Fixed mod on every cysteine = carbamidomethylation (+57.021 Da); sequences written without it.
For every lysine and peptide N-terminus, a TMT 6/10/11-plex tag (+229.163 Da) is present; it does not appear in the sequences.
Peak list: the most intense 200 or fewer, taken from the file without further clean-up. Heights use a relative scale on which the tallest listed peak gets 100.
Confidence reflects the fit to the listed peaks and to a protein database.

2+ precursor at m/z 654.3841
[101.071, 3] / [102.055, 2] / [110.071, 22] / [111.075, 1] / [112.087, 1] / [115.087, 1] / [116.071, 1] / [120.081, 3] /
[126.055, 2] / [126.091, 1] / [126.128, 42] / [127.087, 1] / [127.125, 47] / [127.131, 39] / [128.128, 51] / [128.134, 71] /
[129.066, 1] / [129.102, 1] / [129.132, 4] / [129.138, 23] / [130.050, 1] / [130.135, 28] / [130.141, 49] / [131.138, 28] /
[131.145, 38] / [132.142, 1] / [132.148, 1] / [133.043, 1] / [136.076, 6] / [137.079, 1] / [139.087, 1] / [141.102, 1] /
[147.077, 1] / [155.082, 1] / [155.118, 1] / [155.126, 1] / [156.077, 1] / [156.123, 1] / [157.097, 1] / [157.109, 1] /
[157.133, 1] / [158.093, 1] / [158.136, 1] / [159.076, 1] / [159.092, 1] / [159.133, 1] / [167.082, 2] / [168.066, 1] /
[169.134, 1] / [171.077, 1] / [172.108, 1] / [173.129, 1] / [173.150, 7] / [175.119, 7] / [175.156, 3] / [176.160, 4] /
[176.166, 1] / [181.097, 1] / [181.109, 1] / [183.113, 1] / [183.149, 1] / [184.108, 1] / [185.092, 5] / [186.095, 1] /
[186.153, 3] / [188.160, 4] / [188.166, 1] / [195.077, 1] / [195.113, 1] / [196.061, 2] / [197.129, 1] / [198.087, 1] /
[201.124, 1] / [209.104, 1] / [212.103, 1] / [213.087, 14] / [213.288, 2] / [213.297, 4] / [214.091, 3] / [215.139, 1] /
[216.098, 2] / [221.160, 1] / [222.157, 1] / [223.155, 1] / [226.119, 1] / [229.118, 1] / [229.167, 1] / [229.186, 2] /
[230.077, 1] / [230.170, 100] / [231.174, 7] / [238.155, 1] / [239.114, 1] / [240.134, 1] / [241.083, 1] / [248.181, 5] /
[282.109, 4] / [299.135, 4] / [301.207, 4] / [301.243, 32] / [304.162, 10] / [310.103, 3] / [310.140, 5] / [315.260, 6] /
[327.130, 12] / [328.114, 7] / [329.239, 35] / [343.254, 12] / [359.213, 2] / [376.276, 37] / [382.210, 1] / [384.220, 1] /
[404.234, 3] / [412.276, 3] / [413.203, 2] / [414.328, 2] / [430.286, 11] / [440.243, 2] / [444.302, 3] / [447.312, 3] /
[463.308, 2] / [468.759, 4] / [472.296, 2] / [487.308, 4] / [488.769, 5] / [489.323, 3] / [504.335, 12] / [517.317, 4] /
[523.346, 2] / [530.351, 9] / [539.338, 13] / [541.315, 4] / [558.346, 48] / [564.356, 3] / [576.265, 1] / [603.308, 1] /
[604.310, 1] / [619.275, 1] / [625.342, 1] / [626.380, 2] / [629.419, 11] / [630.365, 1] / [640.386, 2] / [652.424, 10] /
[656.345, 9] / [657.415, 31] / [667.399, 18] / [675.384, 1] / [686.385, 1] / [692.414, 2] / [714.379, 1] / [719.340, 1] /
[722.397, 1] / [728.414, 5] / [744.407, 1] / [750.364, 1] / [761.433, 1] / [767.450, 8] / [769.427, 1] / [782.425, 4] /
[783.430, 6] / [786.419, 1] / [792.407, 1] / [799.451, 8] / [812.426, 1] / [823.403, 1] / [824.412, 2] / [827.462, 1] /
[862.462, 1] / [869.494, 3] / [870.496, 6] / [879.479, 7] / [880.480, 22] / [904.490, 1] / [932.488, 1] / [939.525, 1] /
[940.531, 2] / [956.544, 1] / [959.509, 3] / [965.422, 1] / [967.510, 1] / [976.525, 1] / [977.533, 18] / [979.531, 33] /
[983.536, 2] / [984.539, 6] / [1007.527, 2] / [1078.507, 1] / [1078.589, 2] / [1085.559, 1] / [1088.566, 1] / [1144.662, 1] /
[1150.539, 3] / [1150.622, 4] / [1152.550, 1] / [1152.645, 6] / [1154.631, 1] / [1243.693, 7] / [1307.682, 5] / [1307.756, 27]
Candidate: VPDDIYK
Estimated probability: 95%
Precursor error: -0.2 ppm | Matched intensity: 58% | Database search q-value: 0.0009 | Protein's organism: Homo sapiens | Observed mass: 1306.754 Da
Peak assignments: 126.128 (reporter), 127.125 (reporter), 127.131 (reporter), 128.128 (reporter), 128.134 (reporter), 129.132 (reporter), 129.138 (reporter), 130.135 (reporter), 130.141 (reporter), 131.138 (reporter), 131.145 (reporter), 132.142 (reporter isotope), 132.148 (reporter isotope), 136.076 (imm Y), 137.079 (imm Y isotope), 230.170 (whole tag), 231.174 (whole tag isotope), 301.243 (a1+), 328.114 (int PDD), 329.239 (b1+), 376.276 (y1+), 539.338 (y2+), 541.315 (b3+), 652.424 (y3+), 656.345 (b4+), 767.450 (y4+), 769.427 (b5+), 932.488 (b6+), 979.531 (y6+), 1307.756 (prec+)

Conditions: In terms of species, the sample is from Homo sapiens. Experimental condition: material: esophageal biopsy; multiplexed: Barrett's esophagus, paired adjacent normal and non-Barrett's control biopsies. enzyme=trypsin. The instrument in this experiment was Q Exactive HF-X. Note that fragments of known charge are reported as if singly charged.